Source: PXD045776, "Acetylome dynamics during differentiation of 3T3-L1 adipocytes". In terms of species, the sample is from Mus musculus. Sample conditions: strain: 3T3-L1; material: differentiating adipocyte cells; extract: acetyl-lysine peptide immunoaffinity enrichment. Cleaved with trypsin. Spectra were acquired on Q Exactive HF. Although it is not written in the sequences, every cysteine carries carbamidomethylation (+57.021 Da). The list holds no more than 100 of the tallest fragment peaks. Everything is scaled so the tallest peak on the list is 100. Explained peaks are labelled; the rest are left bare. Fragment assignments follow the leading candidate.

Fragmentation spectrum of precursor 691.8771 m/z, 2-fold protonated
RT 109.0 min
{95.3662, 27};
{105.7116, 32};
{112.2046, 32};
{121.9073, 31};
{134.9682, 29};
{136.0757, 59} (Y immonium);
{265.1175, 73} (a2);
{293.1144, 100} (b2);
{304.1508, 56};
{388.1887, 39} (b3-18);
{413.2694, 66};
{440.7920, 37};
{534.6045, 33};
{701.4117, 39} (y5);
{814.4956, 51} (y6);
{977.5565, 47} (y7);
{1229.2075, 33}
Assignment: EYIYLVIQWR (prob. 0.90)
PTMs: none
Elemental formula: C68H99N15O16
Calculated monoisotopic mass: 1381.7394 Da
Precursor error: +0.2 ppm
Explained intensity: 52%
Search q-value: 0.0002
From protein: E3 ubiquitin-protein ligase NEDD4 (Nedd4, P46935)
Order taken from the database: E1-Y2, V6-R10